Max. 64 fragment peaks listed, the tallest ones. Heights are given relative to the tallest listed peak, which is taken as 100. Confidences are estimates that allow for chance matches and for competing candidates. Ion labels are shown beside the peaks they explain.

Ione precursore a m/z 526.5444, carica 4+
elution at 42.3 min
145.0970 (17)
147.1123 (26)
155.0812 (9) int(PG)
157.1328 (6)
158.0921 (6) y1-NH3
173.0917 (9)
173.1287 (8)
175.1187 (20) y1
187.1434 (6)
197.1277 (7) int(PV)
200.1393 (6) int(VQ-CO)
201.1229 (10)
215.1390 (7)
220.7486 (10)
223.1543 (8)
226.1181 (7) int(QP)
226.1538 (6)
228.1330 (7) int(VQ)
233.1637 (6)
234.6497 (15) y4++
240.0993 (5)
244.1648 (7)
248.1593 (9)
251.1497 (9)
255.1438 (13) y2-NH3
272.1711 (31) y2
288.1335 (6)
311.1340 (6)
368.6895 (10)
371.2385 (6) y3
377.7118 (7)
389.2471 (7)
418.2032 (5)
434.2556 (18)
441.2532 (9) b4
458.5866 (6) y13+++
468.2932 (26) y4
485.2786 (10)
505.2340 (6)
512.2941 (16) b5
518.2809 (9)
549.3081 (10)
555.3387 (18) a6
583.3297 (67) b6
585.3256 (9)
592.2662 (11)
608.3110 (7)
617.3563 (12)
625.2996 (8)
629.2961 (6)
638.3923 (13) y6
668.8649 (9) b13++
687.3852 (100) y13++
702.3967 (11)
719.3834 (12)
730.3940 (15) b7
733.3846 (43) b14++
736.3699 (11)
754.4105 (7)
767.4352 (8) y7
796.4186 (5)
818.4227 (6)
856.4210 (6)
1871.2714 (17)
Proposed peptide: RVQGAAFPGRQPAELGPVPR
Certainty: 99%
Alternatives: none
Elemental formula: C93H151N31O25; Calculated monoisotopic mass: 2102.1497 Da; Mass error: -0.6 ppm; Share of listed intensity explained: 55%; Cleavages seen: 10 of 19; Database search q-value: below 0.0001

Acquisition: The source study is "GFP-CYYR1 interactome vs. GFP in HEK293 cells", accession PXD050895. The specimen is from Homo sapiens. Recorded for this sample: strain: HEK293; material: cell lysate; extract: GFP-Trap affinity pull-down. Proteins were cut into peptides with trypsin. Precursors were fragmented using HCD; instrument: Q Exactive HF-X.